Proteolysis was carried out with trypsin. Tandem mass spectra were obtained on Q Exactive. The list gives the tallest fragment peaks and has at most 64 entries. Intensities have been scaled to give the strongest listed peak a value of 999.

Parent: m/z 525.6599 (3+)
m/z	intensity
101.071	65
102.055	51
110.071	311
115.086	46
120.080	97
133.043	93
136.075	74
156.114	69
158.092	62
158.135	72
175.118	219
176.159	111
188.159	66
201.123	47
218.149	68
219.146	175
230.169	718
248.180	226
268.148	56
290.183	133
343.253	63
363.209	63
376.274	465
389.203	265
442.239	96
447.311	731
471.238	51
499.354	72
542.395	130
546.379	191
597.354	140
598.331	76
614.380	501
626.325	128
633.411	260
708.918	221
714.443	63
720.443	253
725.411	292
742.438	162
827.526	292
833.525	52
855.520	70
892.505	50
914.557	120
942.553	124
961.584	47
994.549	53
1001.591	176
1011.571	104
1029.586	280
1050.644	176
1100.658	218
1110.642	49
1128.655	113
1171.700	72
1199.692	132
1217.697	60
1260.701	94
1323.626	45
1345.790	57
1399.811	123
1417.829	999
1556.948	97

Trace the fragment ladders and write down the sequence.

Since the precursor at m/z 525.6599 has charge 3+, its neutral mass is 1573.958 Da.

Here is the y series, read from the C-terminus and starting from water plus a proton (19.018):
y1 376.274: +357.256 = K(+229.16)
y2 447.311: +71.037 = A
y3 546.379: +99.068 = V
y4 633.411: +87.032 = S
y5 720.443: +87.032 = S
y6 833.525: +113.082 = L/I
y7 961.584: +128.059 = Q
From the last y ion up to MH+: 613.38 = an unread stretch

Reading from the N-terminal end, the b series starts at a proton (1.007):
b1 343.253: +342.246 = L/I with the terminal +229.16
b2 499.354: +156.101 = R
b3 614.380: +115.026 = D
b4 742.438: +128.058 = Q
b5 855.520: +113.082 = L/I
b6 942.553: +87.033 = S
b7 1029.586: +87.033 = S
b8 1128.655: +99.069 = V
b9 1199.692: +71.037 = A
MH+ minus water minus the last b ion: 357.26 = K(+229.16)

The spectrum is assigned to (tmt)-IRDQLSSVAK(tmt), calculated mass 1573.956 Da. The masses do not tell L from I, so that choice is not read from the ladders.

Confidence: 0.99
Fragment ions:
101.071	Imm-Q
230.169	whole tag
343.253	b1
363.209	b4-NH3++
376.274	y1
447.311	y2
499.354	b2
546.379	y3
597.354	b3-NH3
614.380	b3
633.411	y4
714.443	a4
720.443	y5
725.411	b4-NH3
742.438	b4
827.526	a5
833.525	y6
855.520	b5
914.557	a6
942.553	b6
961.584	y7
1001.591	a7
1011.571	b7-H2O
1029.586	b7
1100.658	a8
1110.642	b8-H2O
1128.655	b8
1171.700	a9
1199.692	b9